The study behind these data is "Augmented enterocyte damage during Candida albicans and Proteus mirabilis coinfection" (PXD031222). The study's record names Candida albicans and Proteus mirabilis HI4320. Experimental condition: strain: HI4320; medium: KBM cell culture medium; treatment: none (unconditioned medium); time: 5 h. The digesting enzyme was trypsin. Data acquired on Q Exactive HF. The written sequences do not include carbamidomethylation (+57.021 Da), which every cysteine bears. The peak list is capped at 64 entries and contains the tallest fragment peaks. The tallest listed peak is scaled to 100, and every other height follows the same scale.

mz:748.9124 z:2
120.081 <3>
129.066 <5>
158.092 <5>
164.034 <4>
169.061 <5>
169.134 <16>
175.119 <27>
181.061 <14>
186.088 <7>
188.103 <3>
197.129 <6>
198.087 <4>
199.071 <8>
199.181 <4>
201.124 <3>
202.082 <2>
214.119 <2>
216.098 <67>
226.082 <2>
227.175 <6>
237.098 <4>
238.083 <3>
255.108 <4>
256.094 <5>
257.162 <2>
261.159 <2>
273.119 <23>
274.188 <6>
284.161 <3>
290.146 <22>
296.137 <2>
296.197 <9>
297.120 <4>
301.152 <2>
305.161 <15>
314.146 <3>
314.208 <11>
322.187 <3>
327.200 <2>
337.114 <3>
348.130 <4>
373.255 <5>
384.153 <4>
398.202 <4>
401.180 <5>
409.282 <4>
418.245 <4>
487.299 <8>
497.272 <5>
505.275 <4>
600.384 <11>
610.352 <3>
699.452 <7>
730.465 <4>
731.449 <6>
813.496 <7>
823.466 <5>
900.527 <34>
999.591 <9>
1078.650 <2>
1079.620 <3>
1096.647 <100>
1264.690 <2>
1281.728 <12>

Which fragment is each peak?
y1 at 175.119, y2 at 274.188, y3 at 373.255, y4 at 487.299, y5 at 600.384, y6 at 699.452, y7 at 813.496, y8 at 900.527, y9 at 999.591, y10 at 1096.647, y12 at 1281.728, b2 at 216.098, b3 at 273.119, b4 at 401.180, y1-NH3 at 158.092, y2-NH3 at 257.162, y10-NH3 at 1079.620, y12-NH3 at 1264.690, b2-H2O at 198.087, b2-NH3 at 199.071, b3-H2O at 255.108, b3-NH3 at 256.094, b4-NH3 at 384.153, a2 at 188.103, int. PV-CO at 169.134, int. QG at 186.088, int. PV at 197.129, int. SN at 202.082, int. NV at 214.119, int. PVS at 284.161, int. VSN at 301.152, int. QGQ at 314.146, int. NVL at 327.200, int. PVSN at 398.202, int. PVSNV at 497.272, int. PVSNVL at 610.352

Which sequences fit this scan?
SQGQPVSNVLNVVR
Est. probability: 99%
Other contenders: none found

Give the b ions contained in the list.
b2, b3 and b4.